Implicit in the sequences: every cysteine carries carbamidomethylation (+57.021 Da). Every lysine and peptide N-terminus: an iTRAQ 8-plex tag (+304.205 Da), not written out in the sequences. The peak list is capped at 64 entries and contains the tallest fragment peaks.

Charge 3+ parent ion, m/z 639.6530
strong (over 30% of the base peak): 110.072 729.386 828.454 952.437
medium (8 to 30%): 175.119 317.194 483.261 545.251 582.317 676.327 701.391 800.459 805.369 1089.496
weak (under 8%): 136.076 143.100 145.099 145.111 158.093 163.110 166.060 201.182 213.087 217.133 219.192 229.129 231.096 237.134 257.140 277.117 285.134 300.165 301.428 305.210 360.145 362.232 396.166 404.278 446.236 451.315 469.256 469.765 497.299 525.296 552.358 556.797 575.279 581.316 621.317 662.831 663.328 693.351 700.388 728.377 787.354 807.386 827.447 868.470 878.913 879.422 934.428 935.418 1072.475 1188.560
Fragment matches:
175.12,y1
317.19,y3
446.24,y4
575.28,y5
676.33,y6
805.37,y7
952.44,y8
1089.50,y9
545.25,y9(2+)
1188.56,y10
362.23,b1
525.30,b2
582.32,b3
729.39,b4
828.45,b5
483.26,b6(2+)
556.80,b7(2+)
621.32,b8(2+)
158.09,y1-NH3
229.13,y2-NH3
300.17,y3-NH3
787.35,y7-H2O
934.43,y8-H2O
935.42,y8-NH3
1072.48,y9-NH3
662.83,b9-H2O(2+)
497.30,a2
701.39,a4
800.46,a5
213.09,ET-H2O internal
231.10,ET internal
237.13,VH internal
257.14,HF-CO internal
277.12,FE internal
285.13,HF internal
110.07,imm H
136.08,imm Y
663.33,b9-H2O(2+) 13C
Assignment: GYGFVHFETEEAAR
Match probability: 99%
Mods: only the fixed ones; Formula: C80[13C]7H125N22[15N]O26; Monoisotopic mass: 1915.9371 Da; Error: +0.0 ppm; Cleavages seen: 12 of 13; Observed mass: 1915.937 Da

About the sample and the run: In terms of species, the sample is from Penaeus vannamei. Experimental condition: material: hepatopancreas; treatment: white spot syndrome virus infection; time: 12 h post infection. Peptides were produced with trypsin as the protease. The instrument was Q Exactive HF.